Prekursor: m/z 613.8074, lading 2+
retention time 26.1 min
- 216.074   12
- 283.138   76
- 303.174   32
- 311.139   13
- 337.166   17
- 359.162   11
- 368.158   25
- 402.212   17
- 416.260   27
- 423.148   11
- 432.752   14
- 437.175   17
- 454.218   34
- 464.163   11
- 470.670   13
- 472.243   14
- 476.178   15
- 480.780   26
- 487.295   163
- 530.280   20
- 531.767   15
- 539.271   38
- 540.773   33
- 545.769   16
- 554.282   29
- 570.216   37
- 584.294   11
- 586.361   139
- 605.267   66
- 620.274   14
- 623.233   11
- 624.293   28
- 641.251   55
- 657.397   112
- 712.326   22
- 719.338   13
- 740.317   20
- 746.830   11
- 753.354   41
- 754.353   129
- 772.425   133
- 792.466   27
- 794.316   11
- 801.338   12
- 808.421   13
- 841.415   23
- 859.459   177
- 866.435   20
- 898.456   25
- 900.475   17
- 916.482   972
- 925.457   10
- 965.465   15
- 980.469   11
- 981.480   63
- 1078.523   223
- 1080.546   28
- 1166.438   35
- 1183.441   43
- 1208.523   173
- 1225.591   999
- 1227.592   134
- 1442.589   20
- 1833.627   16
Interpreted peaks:
- 303.174: y(3)
- 416.260: y(4)
- 487.295: y(5)
- 586.361: y(6)
- 657.397: y(7)
- 772.425: y(8)
- 859.459: y(9)
- 916.482: y(10)
- 311.139: b(2)
- 368.158: b(3)
- 570.216: b(5)
- 641.251: b(6)
- 740.317: b(7)
- 898.456: y(10)-H2O
- 531.767: y(11)-NH3²⁺
- 437.175: b(4)-H2O
- 623.233: b(6)-H2O
- 283.138: a(2)
- 712.326: a(7)
- 423.148: int(YGSD)
Likeliest peptide: FYGSDAVALAGR
Estimated confidence: 99%
PTMs: none | Molecular formula: C55H83N15O17 | Calculated mass: 1225.6091 Da | Error: -7.2 ppm | Share of listed intensity explained: 45% | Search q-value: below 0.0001 | Source protein: Uncharacterized protein (PDIGIT_LOCUS9452, A0A9W4UIK0) | Position in protein: 90-101 | Species: Periconia digitata | Measured neutral mass: 1225.600 Da

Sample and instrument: Taxonomy: Periconia digitata. Sample details: strain: Y3 (CNCM I-4278); material: mycelium. The proteins had been digested by trypsin. Source instrument: timsTOF Pro.